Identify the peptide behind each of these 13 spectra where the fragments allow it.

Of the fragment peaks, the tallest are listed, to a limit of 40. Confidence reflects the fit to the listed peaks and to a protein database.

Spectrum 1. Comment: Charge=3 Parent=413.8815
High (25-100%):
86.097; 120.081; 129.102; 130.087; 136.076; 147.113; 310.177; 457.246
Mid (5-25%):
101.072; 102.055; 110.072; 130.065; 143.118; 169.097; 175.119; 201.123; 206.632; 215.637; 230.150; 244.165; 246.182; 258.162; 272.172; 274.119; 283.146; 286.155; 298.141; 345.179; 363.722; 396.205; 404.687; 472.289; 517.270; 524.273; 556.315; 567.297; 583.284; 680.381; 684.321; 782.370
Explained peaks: 147.113 [y1], 310.177 [y2], 457.246 [y3], 556.315 [y4], 782.370 [y6], 230.150 [b2], 345.179 [b3], 684.321 [b6], 129.102 [y1-18], 130.087 [y1-17], 86.097 [L/I immonium], 102.055 [E immonium], 120.081 [F immonium], 136.076 [Y immonium]
Sequence: TKDIED(-h2o)VFYK
Assignment confidence: tentative, 60%
Could also be: TKDIE(-h2o)DVFYK (speculative, 25%)

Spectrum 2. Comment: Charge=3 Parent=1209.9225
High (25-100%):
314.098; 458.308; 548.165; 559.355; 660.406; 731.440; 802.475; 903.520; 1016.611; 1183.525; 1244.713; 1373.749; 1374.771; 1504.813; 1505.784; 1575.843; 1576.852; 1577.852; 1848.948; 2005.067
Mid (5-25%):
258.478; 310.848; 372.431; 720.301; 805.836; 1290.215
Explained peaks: 458.308 [y4], 559.355 [y5], 660.406 [y6], 731.440 [y7], 802.475 [y8], 903.520 [y9], 1016.611 [y10], 1244.713 [y12], 1373.749 [y13], 1504.813 [y14], 1575.843 [y15], 1848.948 [y18], 2005.067 [y20], 548.165 [b4], 1576.852 [y15+i], 1577.852 [y15+2i]
Sequence: DC(pam)EEVGSAGAAYAAAALGVSN(deam)AAMEDLLTAATTGILR via the M+2 peak
Assignment confidence: fair, 80%
Could also be: DC(pam)EEVGSAGAAYAAAALGVSNAAMEDLLTAATTGILR via the M+3 peak (speculative, 5%)

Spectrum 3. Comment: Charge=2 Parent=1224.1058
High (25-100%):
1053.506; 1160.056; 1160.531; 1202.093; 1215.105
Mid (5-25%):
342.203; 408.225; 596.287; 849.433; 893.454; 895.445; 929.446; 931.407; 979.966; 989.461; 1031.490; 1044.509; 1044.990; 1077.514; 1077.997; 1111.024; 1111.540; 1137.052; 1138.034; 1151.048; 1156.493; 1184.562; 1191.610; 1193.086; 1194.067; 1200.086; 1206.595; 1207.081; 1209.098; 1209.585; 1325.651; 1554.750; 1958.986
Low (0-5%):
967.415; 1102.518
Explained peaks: no assignments
Sequence: unidentified

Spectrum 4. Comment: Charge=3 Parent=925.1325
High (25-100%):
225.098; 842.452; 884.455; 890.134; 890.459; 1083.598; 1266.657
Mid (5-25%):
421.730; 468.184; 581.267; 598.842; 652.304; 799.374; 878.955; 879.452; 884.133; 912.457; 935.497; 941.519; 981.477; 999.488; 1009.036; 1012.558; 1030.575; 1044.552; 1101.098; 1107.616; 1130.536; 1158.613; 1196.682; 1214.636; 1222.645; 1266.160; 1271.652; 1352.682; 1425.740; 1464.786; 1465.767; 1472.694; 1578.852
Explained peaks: 225.098 [b2], 468.184 [b4], 581.267 [b5], 652.304 [b6], 799.374 [b7], 912.457 [b8], 999.488 [b9], 1130.536 [b10], 1472.694 [b13], 878.955 [y17-18(2+)], 981.477 [b9-18], 879.452 [y17-18(2+)+i]
Sequence: HSQDLAFLSMLNDIAAVPATAMPFRG
Assignment confidence: good, 90%

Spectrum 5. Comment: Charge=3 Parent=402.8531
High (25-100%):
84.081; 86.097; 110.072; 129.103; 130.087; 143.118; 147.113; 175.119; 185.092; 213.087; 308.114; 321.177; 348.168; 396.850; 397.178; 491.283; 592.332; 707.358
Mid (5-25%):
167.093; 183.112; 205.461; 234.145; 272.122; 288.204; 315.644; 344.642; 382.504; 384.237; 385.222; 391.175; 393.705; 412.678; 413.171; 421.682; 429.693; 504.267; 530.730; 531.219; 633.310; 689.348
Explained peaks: 147.113 [y1], 234.145 [y2], 321.177 [y3], 491.283 [y5], 592.332 [y6], 421.682 [y8(2+)], 308.114 [b5(2+)], 129.103 [y1-18], 130.087 [y1-17], 412.678 [y8-18(2+)], 413.171 [y8-17(2+)], 348.168 [b3-17], 396.850 [precursor-18(3+)], 397.178 [precursor-17(3+)], 84.081 [K-17 immonium], 86.097 [L/I immonium], 110.072 [H immonium]
Sequence: QVHPDTGISSK + a calcium ion in place of two protons (+37.947 Da) (site open)
Assignment confidence: good, 90%

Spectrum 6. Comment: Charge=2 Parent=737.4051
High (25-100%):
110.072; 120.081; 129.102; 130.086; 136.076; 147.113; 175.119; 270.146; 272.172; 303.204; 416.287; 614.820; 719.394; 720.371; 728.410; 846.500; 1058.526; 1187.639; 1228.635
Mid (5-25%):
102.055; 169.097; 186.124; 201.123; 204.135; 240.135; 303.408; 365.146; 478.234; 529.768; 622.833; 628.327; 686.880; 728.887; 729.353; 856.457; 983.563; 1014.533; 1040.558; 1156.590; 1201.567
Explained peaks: no assignments
Sequence: no confident match

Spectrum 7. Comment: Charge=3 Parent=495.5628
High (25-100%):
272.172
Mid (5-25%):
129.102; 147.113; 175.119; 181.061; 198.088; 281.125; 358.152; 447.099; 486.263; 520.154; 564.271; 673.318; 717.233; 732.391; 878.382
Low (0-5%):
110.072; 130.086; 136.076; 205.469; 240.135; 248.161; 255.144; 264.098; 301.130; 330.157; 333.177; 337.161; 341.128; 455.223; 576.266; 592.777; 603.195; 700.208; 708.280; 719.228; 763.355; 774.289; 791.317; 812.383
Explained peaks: 147.113 [y1], 333.177 [y3], 576.266 [y5], 673.318 [y6], 337.161 [y6(2+)], 564.271 [y10(2+)], 358.152 [b2], 129.102 [y1-18], 130.086 [y1-17], 330.157 [a2], 110.072 [H immonium], 136.076 [Y immonium]
Sequence: (cam)-YHPDKNPNEGEK
Assignment confidence: tentative, 40%

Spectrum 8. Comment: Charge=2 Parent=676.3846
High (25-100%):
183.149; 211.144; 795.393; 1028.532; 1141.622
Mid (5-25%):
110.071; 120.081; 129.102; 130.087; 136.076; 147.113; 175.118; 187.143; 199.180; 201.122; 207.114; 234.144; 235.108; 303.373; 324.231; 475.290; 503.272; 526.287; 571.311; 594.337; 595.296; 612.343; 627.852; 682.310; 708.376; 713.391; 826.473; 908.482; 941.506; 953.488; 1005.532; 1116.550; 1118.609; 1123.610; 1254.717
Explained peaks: 147.113 [y1], 234.144 [y2], 475.290 [y4], 612.343 [y5], 713.391 [y6], 826.473 [y7], 941.506 [y8], 1028.532 [y9], 1141.622 [y10], 571.311 [y10(2+)], 1254.717 [y11], 627.852 [y11(2+)], 211.144 [b2], 324.231 [b3], 526.287 [b5], 1005.532 [b9], 503.272 [b9(2+)], 1118.609 [b10], 129.102 [y1-18], 130.087 [y1-17], 594.337 [y5-18], 1123.610 [y10-18], 183.149 [a2], 201.122 [internal LS], 110.071 [H immonium]
Sequence: PLLSDLTHQISK
Assignment confidence: firm, 99%

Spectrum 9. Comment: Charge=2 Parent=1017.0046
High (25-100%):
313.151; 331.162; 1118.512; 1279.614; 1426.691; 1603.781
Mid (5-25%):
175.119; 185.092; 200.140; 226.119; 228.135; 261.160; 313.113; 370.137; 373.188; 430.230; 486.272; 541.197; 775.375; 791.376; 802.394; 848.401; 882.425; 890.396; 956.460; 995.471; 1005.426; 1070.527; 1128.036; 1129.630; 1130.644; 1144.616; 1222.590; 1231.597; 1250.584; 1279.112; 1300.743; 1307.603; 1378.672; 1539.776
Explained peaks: 175.119 [y1], 775.375 [y6], 890.396 [y7], 1005.426 [y8], 1118.512 [y9], 1231.597 [y10], 1378.672 [y11], 1603.781 [y13], 331.162 [b3], 430.230 [b4], 370.137 [y3-17], 185.092 [b2-18], 313.151 [b3-18], 200.140 [internal QV-28], 226.119 [internal PQ], 228.135 [internal QV], 261.160 [internal FI], 373.188 [internal PQF], 486.272 [internal PQFI]
Sequence: TTQVPQFILDDFIQN(-nh3)DR
Assignment confidence: fair, 65%
Could also be: TTQVPQFILDDFIQ(-nh3)NDR (speculative, 5%)

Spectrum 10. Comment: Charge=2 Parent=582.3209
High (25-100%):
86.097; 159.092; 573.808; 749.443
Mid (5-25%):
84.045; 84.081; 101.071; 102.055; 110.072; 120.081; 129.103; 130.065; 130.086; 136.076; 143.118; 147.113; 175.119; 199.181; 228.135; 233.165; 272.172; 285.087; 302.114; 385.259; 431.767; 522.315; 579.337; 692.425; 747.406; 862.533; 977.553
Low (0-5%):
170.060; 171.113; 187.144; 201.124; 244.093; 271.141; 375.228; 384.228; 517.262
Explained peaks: 175.119 [y1], 272.172 [y2], 385.259 [y3], 522.315 [y4], 579.337 [y5], 692.425 [y6], 749.443 [y7], 375.228 [y7(2+)], 862.533 [y8], 431.767 [y8(2+)], 977.553 [y9], 302.114 [b2], 573.808 [precursor-17(2+)], 143.118 [internal LG-28], 171.113 [internal LG], 228.135 [internal GLG], 86.097 [L/I immonium], 110.072 [H immonium], 159.092 [W immonium]
Sequence: WDLGLGHLPR
Assignment confidence: firm, 99%

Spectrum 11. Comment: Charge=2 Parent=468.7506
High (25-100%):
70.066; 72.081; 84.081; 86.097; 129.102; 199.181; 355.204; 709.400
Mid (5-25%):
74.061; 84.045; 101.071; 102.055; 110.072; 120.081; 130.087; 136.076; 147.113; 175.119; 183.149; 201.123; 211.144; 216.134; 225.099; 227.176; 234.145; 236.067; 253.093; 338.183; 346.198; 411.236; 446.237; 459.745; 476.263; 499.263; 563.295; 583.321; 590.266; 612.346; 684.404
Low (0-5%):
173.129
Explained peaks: 147.113 [y1], 234.145 [y2], 684.404 [y6], 411.236 [y7(2+)], 253.093 [b2], 590.266 [b5], 129.102 [y1-18], 130.087 [y1-17], 216.134 [y2-18], 225.099 [a2], 459.745 [precursor-18(2+)], 338.183 [internal HSL], 84.081 [K-17 immonium], 86.097 [L/I immonium], 110.072 [H immonium]
Sequence: DHSLHLSK
Assignment confidence: firm, 99%

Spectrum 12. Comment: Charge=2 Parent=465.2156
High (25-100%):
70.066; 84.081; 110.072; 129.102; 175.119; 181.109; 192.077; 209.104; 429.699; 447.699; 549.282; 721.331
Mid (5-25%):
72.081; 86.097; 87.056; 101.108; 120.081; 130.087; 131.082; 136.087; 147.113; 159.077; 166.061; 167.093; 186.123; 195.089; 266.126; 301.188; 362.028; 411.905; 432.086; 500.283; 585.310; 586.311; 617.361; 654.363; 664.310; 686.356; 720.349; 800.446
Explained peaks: 175.119 [y1], 549.282 [y5], 664.310 [y6], 721.331 [y7], 429.699 [y8(2+)], 209.104 [b2], 266.126 [b3], 181.109 [a2], 167.093 [internal HG-28], 195.089 [internal HG], 72.081 [V immonium], 110.072 [H immonium]
Sequence: AHGN(deam)SGMVR
Assignment confidence: firm, 99%

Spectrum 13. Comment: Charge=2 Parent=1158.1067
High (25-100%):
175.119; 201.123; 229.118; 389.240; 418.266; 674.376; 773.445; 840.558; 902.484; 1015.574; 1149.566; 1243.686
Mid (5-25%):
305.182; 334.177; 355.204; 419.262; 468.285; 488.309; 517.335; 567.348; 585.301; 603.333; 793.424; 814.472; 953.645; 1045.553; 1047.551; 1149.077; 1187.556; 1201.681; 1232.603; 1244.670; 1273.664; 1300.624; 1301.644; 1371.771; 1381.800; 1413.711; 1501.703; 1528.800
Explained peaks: 389.240 [y3], 488.309 [y4], 603.333 [y5], 674.376 [y6], 773.445 [y7], 902.484 [y8], 1015.574 [y9], 1243.686 [y11], 1371.771 [y12], 334.177 [b3], 793.424 [b7], 1187.556 [b10], 1300.624 [b11], 1413.711 [b12], 1149.077 [precursor-18(2+)], 1149.566 [precursor-17(2+)], 201.123 [internal DL-28], 229.118 [internal DL]
Sequence: LYGIQAFC(triox)KDLLEVADVLEK
Assignment confidence: good, 90%

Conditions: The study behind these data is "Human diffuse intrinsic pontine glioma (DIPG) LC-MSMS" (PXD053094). Sample species: Homo sapiens. Experimental condition: material: anti-Flag immunoprecipitate from whole-cell lysate; extract: Flag affinity pull-down, SDS-PAGE gel bands. The proteins underwent trypsin digestion. Acquired on Q Exactive HF with HCD.